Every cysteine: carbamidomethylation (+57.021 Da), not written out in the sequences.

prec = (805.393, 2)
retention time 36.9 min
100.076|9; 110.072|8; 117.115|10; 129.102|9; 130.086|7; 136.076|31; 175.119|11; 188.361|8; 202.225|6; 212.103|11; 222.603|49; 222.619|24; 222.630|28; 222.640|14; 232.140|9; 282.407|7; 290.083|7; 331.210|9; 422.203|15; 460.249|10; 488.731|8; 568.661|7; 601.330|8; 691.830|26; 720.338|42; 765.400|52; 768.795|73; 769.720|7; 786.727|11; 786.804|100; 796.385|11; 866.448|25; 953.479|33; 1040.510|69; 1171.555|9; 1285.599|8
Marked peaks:
mz,ion
175.119,y1+
232.140,y2+
331.210,y3+
460.249,y4+
765.400,y7+
866.448,y8+
953.479,y9+
1040.510,y10+
1171.555,y11+
1285.599,y12+
691.830,y13++
720.338,y14++
422.203,b5-NH3+
796.385,precursor-H2O++
212.103,PN internal
110.072,imm(H)
Match: GLGPNMSSTPAHEVGR
Estimated probability: 0.99
Monoisotopic mass: 1608.7678 Da; Bonds covered: 12 of 15; Residues the ladder does not order: G1-L2, P10-H12

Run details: The material is from Homo sapiens. Experimental condition: material: kidney tissue; method: LC-MS/MS, Q Exactive HF. Protease for the digest: trypsin. The peptide ions were fragmented by HCD.